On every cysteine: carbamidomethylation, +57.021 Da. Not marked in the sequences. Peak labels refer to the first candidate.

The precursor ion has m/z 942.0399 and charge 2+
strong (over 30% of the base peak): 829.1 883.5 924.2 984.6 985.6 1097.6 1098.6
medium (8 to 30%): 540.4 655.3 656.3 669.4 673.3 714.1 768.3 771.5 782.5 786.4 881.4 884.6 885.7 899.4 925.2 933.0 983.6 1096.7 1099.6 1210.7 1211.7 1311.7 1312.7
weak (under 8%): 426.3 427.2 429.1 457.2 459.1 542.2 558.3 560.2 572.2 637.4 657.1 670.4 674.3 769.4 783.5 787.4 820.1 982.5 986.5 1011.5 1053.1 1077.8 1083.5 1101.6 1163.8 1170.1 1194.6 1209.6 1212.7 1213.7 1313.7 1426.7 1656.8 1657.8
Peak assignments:
y8	984.6
y9	1097.6
y9 M+1	1098.6
y8 M+1	985.6
y7	883.5
y14++	829.1
y13++	771.5
y10	1210.7
y12++	714.1
y5	669.4
y6	782.5
y11	1311.7
b7	786.4
b6	673.3
prec-H2O++	933.0
y15++	885.7
b7-H2O	768.3
y4	540.4
y11 M+1	1312.7
y7 M+1	884.6
y10 M+1	1211.7
b6-NH3 or y11++	656.3
b6-H2O	655.3
b8-H2O	881.4
b8	899.4
b7 M+1	787.4
y6 M+1	783.5
b6 M+1	674.3
y12	1426.7
b5	572.2
y14	1656.8
y5 M+1	670.4
b10	1101.6
b10-H2O	1083.5
y14 M+1	1657.8
b9-H2O	982.5
b4	457.2
y3	426.3
a4	429.1
What it could be:
1. ILDDDTIITTLENLK[Label:2H(4)]R[Label:13C(6)]: almost certain
PTMs: a SILAC label on K15 and a heavy SILAC label on R16
Elemental formula: C75[13C]6H137[2H]4N21O29
Monoisotopic mass: 1882.0656 Da
Mass error: -0.2 ppm
Matched intensity: 81%
Bond coverage: 13 of 15
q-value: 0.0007
Protein match: Cytoplasmic dynein 1 heavy chain 1 (DYNC1H1, Q14204)
Neutral mass: 1882.065 Da

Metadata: Material from Homo sapiens was analysed. Recorded for this sample: strain: 293T; material: cell lysate; extract: streptavidin affinity purification. The proteins had been digested by trypsin. The instrument in this experiment was LTQ Orbitrap Velos. The fragment scans are low resolution (about ±0.5 m/z).